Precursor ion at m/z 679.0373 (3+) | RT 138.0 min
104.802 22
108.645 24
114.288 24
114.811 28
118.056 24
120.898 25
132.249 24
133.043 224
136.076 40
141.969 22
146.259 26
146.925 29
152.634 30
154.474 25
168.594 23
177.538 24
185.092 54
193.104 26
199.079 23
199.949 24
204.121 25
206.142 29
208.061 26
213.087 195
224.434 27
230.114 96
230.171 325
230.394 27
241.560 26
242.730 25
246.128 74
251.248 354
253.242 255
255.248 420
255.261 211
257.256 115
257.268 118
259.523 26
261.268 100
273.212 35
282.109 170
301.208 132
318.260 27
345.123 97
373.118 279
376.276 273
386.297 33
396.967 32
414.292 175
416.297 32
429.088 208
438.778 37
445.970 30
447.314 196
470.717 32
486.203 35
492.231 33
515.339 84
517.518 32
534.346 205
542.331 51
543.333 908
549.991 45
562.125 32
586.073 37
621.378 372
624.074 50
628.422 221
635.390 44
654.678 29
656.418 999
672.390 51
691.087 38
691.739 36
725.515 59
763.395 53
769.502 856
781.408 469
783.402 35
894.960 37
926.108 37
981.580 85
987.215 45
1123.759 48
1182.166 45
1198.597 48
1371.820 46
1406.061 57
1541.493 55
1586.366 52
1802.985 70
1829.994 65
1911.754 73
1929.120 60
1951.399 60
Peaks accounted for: {"y1 +K(tmt)": 376.276, "y2 +A": 447.314, "y3 +S": 534.346, "y4 +S": 621.378, "y5 +C(cam)": 781.408, "b1 +(tmt)-A": 301.208, "b2 +L": 414.292, "b3 +E": 543.333, "b4 +I": 656.418, "b5 +L": 769.502, "b7 +PD": 981.580, "y5-H2O": 763.395, "a1": 273.212, "a2": 386.297, "a3": 515.339, "a4": 628.422, "internal-PD-CO": 185.092, "internal-PD": 213.087, "internal-PDC(cam)": 373.118, "internal-LPDC(cam)": 486.203, "immonium C(cam)": 133.043, "intact tag": 230.171}
Hits:
1. (tmt)-ALEILPDC(cam)IC(cam)SSAK(tmt), firm, 99%
Monoisotopic mass: 2034.0895 Da | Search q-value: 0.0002 | Measured neutral mass: 2034.090 Da

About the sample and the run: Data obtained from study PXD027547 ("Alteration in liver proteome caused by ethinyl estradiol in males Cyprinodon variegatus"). Organism of origin: Cyprinodon variegatus. The sample: run type: fraction series; material: liver; sex: male; TMT mix: 5 ethinyl estradiol 100 ng/L pools and 5 solvent control (DMSO) pools; time: 7 days exposure. The protease used was trypsin. MS used: LTQ Orbitrap Elite.